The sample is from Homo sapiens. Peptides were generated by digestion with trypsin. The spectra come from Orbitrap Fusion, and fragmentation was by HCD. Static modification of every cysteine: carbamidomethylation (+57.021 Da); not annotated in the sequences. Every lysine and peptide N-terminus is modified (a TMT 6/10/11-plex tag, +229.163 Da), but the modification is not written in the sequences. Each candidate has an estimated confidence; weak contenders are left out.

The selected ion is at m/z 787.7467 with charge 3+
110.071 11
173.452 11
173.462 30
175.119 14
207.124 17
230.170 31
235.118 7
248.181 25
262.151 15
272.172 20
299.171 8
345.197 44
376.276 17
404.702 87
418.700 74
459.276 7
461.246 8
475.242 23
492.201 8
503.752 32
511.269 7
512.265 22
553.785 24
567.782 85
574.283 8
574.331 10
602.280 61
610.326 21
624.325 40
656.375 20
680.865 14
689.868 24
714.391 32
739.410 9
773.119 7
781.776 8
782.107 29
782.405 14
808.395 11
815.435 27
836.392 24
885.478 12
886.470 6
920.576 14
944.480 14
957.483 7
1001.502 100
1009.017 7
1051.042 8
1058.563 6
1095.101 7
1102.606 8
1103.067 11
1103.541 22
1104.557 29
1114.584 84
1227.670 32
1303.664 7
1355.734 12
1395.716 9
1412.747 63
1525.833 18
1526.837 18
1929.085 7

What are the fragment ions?
175.119 = y1 | 262.151 = y2 | 714.391 = y6 | 815.435 = y7 | 944.480 = y8 | 1001.502 = y9 | 1114.584 = y10 | 1227.670 = y11 | 1355.734 = y12 | 1412.747 = y13 | 1525.833 = y14 | 1009.017 = y18^2 | 345.197 = b1 | 602.280 = b3 | 836.392 = b5 | 418.700 = b5^2 | 475.242 = b6^2 | 503.752 = b7^2 | 567.782 = b8^2 | 624.325 = b9^2 | 680.865 = b10^2 | 1395.716 = y13-NH3 | 574.283 = a3 | 808.395 = a5 | 207.124 = internal-PH-CO | 235.118 = internal-PH | 299.171 = internal-LGQ | 492.201 = internal-PCPH | 110.071 = imm H | 230.170 = intact tag | 1526.837 = y14 isotope

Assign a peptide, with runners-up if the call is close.
1) DPCPHLGQILGETPQNLSR	99%

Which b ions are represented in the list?
b1, b3, b5, b6, b7, b8, b9 and b10.